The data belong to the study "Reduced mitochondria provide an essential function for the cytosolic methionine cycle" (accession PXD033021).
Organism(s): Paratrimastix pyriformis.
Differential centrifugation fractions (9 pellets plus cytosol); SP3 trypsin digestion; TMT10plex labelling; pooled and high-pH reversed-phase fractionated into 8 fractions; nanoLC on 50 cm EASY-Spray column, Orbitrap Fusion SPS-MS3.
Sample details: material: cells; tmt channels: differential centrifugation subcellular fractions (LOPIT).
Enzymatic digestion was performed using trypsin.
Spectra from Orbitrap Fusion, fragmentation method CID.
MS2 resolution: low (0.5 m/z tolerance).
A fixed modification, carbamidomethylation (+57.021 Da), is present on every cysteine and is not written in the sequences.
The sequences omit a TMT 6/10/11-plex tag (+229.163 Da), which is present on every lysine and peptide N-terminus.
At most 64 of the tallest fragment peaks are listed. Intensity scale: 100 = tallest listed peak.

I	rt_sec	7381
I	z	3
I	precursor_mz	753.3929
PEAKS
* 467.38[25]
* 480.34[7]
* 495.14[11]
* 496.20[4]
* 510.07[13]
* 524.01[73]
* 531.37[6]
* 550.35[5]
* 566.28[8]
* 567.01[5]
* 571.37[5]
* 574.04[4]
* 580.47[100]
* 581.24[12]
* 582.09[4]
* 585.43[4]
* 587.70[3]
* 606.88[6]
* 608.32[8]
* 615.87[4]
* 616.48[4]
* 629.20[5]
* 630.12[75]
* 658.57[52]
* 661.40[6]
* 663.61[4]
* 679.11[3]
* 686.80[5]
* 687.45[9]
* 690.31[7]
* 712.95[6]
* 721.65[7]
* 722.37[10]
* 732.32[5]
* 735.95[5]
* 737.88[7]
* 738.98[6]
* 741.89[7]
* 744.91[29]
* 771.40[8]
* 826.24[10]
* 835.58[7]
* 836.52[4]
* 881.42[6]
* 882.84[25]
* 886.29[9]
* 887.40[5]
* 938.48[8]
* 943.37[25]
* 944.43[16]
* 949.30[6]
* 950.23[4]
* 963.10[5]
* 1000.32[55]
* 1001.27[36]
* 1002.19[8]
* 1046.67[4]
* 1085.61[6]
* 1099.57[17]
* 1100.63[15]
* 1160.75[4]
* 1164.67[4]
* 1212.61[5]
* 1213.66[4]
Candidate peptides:
* LHPLNELLVGGDYLCCR, probability 99%
Mods: only the fixed ones
Error: +0.8 ppm
Matched intensity: 75%
Backbone bonds with an ion: 11 of 16
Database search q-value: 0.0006
Species: Paratrimastix pyriformis
Residues whose order the peaks leave open: L1-H2, P3-L4, N5-E6, C15-R17
Peak labels:
467.38 b(6)^2
480.34 b(2)
495.14 y(3)
496.20 y(3)+i
524.01 b(7)^2
550.35 y(9)^2
580.47 b(8)^2
606.88 y(10)^2
608.32 y(4)
630.12 b(9)^2
658.57 b(10)^2
690.31 b(4)
744.91 b(12)^2
771.40 y(5)
826.24 b(13)^2
882.84 b(14)^2
886.29 y(6)
887.40 y(6)+i
943.37 y(7)
944.43 y(7)+i
1000.32 y(8)
1001.27 y(8)+i
1046.67 b(7)
1099.57 y(9)
1100.63 y(9)+i
1212.61 y(10)
1213.66 y(10)+i